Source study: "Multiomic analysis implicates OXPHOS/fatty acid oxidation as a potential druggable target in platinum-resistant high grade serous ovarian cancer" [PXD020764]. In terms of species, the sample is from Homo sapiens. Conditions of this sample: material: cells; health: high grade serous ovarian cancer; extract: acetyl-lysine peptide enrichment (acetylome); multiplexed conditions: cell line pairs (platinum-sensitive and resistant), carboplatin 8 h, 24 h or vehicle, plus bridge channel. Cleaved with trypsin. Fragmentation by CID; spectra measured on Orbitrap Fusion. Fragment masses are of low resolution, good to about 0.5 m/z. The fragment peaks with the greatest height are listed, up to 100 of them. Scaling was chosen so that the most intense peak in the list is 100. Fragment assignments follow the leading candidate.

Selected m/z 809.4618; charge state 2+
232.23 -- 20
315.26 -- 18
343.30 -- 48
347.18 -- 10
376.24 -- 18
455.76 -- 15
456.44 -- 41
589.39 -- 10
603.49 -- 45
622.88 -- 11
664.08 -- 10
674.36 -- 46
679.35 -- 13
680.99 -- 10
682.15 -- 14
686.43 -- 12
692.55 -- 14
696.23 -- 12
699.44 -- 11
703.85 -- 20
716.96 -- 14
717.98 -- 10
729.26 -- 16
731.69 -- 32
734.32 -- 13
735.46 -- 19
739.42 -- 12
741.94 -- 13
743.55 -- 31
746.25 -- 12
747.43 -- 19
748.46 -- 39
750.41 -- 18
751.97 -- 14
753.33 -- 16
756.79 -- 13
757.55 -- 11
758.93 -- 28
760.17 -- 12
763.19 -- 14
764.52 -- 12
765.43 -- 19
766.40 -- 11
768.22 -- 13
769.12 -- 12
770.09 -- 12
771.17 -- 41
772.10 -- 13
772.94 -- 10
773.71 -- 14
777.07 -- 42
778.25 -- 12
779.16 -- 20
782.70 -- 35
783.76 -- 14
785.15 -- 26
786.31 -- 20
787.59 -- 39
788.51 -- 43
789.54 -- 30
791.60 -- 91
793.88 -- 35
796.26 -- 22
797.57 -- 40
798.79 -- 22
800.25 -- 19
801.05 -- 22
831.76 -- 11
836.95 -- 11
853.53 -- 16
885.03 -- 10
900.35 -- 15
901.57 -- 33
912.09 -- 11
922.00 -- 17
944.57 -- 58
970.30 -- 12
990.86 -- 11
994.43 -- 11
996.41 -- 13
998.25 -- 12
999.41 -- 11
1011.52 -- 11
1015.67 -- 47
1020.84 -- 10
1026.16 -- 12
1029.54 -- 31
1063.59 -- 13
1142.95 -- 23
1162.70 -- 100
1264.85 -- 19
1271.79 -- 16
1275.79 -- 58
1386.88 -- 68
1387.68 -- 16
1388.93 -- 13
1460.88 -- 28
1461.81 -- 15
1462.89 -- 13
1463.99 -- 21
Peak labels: 232.23 -> y2 +GR, 347.18 -> y3 +D, 589.39 -> y5 +LE, 944.57 -> y8 +GK(+42.01)Q, 1015.67 -> y9 +A, 1162.70 -> y10 +F, 1275.79 -> y11 +I, 343.30 -> b1 +(+229.16)-L, 456.44 -> b2 +I, 603.49 -> b3 +F, 731.69 -> b5 +AG, 901.57 -> b6 +K(+42.01), 1271.79 -> b9 +QLE, 1386.88 -> b10 +D, 699.44 -> y6-18, 315.26 -> a1
Candidates: {"(+229.16)-LIFAGK(+42.01)QLEDGR": "near certain"}
Chemical formula: C70[13C]4H121N18[15N]O21
Calculated mass: 1616.9089 Da
Backbone bonds with an ion: 9 of 11
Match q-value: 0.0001
Measured neutral mass: 1616.909 Da